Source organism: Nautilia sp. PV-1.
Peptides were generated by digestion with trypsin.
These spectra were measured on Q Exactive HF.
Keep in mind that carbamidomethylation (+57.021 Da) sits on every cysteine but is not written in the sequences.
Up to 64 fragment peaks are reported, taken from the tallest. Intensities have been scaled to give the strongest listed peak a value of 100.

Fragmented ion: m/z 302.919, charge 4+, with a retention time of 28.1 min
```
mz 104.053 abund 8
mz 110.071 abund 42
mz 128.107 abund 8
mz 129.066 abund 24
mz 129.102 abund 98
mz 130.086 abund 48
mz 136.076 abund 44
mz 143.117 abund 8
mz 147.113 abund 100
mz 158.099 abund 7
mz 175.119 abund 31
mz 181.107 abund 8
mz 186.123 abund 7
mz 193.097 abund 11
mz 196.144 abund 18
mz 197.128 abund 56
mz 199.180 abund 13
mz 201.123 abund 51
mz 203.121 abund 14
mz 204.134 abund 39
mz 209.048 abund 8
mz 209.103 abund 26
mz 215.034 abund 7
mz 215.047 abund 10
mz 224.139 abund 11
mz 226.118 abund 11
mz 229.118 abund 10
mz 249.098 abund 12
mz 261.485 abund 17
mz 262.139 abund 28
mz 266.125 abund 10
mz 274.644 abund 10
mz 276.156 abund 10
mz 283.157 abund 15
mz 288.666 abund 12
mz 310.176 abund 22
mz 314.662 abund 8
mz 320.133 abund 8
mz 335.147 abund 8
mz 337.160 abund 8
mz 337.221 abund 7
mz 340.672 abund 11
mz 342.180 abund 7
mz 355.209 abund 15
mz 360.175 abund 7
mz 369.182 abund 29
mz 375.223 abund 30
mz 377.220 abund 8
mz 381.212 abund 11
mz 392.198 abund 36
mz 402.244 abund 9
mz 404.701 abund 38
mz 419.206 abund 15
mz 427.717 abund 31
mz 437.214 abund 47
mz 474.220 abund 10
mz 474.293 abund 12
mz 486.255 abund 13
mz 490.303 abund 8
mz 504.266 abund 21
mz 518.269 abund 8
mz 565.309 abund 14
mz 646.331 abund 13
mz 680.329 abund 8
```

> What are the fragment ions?
y1 +K (147.113) | y2 +Y (310.176) | y3 +A (381.212) | y4 +H (518.269) | y5 +Q (646.331) | y6++ +H (392.198) | y7++ +A (427.717) | y1-H2O (129.102) | y1-NH3 (130.086) | y7-NH3++ (419.206) | b2-H2O (224.139) | b3-H2O (337.221) | int(AHQ) (337.160) | int(AHQH) (474.220) | imm H (110.071) | imm Y (136.076)

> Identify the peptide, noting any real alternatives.
QIIAHQHAYK (firm)